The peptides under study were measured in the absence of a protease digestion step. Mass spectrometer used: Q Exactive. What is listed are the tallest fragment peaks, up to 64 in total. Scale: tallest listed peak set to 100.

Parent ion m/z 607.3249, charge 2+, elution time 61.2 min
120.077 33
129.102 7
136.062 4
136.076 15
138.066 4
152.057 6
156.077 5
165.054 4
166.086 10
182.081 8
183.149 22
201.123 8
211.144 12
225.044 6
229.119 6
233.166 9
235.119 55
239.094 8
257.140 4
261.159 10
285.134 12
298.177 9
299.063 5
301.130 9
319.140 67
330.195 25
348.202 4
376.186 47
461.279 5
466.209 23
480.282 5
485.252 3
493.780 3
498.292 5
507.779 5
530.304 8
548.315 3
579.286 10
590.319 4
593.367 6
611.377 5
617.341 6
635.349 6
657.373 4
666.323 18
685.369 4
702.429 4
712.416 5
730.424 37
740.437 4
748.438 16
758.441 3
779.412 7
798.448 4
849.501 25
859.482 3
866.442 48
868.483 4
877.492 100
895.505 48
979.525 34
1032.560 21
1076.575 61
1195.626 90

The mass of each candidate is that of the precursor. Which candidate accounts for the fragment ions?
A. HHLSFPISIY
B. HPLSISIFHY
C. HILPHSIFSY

HPLSISIFHY, listed as B. Count of matched b and y ions: 3 for A, 16 for B and 6 for C.

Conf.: firm
Fragment matches: b8-H2O 877.492; y2 319.140; y9 1076.575; b2 235.119; b8 895.505; y7 866.442; b7-H2O 730.424; y8 979.525; b3-H2O 330.195; y3 466.209; internal PL-CO 183.149; b9 1032.560; y5 666.323; b7 748.438; imm. Y 136.076; internal PL 211.144; internal FH 285.134; internal IF 261.159; y4 579.286; internal IF-CO 233.166; internal PLS 298.177; y2-H2O 301.130; y1 182.081; b5-H2O 530.304; internal LS 201.123; y6 779.412; b6 635.349; b6-H2O 617.341; b9-H2O++ 507.779; internal ISIF 461.279; internal PLSISI 611.377; internal PLSIS 498.292; internal FH-CO 257.140; b3 348.202; internal SIFH 485.252; b5 548.315